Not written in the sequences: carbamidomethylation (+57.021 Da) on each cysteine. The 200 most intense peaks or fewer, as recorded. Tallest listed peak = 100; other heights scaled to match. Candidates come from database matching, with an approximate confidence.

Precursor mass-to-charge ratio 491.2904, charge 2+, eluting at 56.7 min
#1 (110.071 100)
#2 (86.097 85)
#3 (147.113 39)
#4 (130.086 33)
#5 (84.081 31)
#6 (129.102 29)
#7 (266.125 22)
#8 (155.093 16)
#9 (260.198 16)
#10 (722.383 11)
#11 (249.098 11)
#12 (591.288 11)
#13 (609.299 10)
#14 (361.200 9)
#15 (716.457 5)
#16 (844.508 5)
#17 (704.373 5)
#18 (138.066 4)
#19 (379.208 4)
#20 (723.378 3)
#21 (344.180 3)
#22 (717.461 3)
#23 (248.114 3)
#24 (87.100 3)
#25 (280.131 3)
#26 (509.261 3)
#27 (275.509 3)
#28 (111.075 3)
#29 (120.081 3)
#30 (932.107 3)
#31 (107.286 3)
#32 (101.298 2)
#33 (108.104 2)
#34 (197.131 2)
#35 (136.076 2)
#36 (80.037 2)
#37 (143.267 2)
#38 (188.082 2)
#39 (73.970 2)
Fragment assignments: 147.113 y_1 +K, 260.198 y_2 +L, 716.457 y_6, 844.508 y_7 +Q, 266.125 b_2 +HQ, 379.208 b_3 +I, 609.299 b_5 +ET, 722.383 b_6 +L, 129.102 y_1-H2O, 130.086 y_1-NH3, 248.114 b_2-H2O, 249.098 b_2-NH3, 361.200 b_3-H2O, 591.288 b_5-H2O, 704.373 b_6-H2O, 344.180 int(IET), 84.081 immonium K-NH3, 86.097 immonium L/I, 110.071 immonium H, 87.100 immonium L/I M+1, 111.075 immonium H M+1, 717.461 y_6 M+1
Assignment: HQIETLLK (50%); or HQIETILK (50%)
I/L variants: identical fragment masses.
Measured neutral mass: 980.566 Da

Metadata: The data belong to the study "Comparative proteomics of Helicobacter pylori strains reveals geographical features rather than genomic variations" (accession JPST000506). Experimental condition: organism: Helicobacter pylori. Protease used: trypsin.